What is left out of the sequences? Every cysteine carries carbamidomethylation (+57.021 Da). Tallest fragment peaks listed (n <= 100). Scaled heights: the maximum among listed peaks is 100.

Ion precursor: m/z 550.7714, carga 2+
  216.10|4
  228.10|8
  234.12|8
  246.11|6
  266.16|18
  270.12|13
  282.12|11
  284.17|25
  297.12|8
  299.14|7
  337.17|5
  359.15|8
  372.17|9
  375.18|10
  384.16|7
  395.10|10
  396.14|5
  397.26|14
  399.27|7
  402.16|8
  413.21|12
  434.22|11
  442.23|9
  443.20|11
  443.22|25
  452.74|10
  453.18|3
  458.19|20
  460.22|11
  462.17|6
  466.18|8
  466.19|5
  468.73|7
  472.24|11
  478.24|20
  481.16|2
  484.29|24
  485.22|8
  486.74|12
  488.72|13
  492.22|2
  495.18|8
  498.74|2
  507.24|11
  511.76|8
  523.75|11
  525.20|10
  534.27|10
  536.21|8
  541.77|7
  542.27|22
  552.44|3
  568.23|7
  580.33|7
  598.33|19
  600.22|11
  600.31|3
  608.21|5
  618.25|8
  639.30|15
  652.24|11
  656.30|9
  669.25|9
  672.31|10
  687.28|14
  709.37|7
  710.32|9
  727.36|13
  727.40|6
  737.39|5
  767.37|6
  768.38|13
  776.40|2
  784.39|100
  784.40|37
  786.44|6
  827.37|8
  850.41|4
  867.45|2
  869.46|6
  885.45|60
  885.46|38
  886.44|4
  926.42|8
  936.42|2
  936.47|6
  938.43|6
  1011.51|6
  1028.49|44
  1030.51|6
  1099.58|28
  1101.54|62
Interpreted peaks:
y(2) 284.17
y(4) 484.29
y(5) 598.33
y(6) 727.36
y(7) 784.39
y(8) 885.45
y(8)^2+ 443.22
y(9)^2+ 486.74
b(3) 216.10
y(2)-H2O 266.16
y(5)-H2O 580.33
y(6)-H2O 709.37
y(7)-NH3 767.37
y(8)-H2O^2+ 434.22
b(4)-H2O 299.14
b(7)-NH3 600.22
b(10)-H2O 936.42
prec-H2O^2+ 541.77
prec-NH3^2+ 542.27
int(GST-H2O) 228.10
int(GST) 246.11
Possible peptides:
#1 AGSTGENSLHK, 0.99
Formula: C44H73N15O18
Theoretical neutral mass: 1099.5258 Da
Precursor error: +2.2 ppm
Intensity explained: 34%
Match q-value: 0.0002
Protein match: Glycine--tRNA ligase alpha subunit (glyQ, Q57EW2)
Order taken from the database: A1-G2, S8-L9, H10-K11

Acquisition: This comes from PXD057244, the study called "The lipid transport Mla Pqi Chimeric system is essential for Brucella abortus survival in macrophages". Organism(s): Brucella abortus. Experimental condition: material: cell lysate; extract: Strep-tag affinity pull-down of MpcA (MagStrep XT beads). Proteins were proteolysed with trypsin. Run on timsTOF Pro.